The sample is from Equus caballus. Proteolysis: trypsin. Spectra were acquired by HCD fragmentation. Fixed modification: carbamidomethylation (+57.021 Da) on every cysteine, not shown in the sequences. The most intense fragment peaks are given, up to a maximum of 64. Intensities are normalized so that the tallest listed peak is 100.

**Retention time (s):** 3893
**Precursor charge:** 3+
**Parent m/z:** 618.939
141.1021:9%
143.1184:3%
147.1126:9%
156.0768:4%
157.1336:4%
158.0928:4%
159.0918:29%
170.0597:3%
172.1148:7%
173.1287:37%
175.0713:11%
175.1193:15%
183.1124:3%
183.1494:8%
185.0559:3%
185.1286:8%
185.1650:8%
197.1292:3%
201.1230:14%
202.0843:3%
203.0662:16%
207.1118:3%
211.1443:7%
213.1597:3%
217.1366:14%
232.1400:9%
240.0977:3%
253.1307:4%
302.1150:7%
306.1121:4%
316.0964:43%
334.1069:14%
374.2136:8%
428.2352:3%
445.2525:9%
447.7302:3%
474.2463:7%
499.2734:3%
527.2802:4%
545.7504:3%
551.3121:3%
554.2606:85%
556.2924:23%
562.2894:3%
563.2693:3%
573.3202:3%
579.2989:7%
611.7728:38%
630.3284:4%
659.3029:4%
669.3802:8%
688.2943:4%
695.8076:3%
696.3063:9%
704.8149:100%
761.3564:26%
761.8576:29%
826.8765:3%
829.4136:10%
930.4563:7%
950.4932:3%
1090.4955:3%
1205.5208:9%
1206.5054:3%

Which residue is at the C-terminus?
Arginine, written R.

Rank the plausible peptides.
{"DSMIWDCTCIGAGRGR": "confident, 99%"}

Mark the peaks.
y1 = 175.1193, y2 = 232.1400, y6 = 573.3202, y9^2+ = 474.2463, y10^2+ = 554.2606, y11^2+ = 611.7728, y12^2+ = 704.8149, y13^2+ = 761.3564, y14^2+ = 826.8765, b2 = 203.0662, b3 = 334.1069, y1-NH3 = 158.0928, y4-NH3 = 428.2352, y5-NH3 = 499.2734, y6-NH3 = 556.2924, y7-NH3 = 669.3802, y8-NH3 = 829.4136, y9-NH3 = 930.4563, y10-NH3 = 1090.4955, y10-NH3^2+ = 545.7504, y11-NH3 = 1205.5208, y12-H2O^2+ = 695.8076, y12-NH3^2+ = 696.3063, b2-H2O = 185.0559, b3-H2O = 316.0964, a2 = 175.0713, a3 = 306.1121, int(WD) = 302.1150, imm. W = 159.0918, y13^2+ 13C = 761.8576

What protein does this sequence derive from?
Fibronectin (FN1, Q28377), residues 117 to 132.

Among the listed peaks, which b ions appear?
b2 and b3.

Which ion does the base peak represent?
m/z 704.8149 = y12^2+; the last 12 residues (WDCTCIGAGRGR), charge 2+.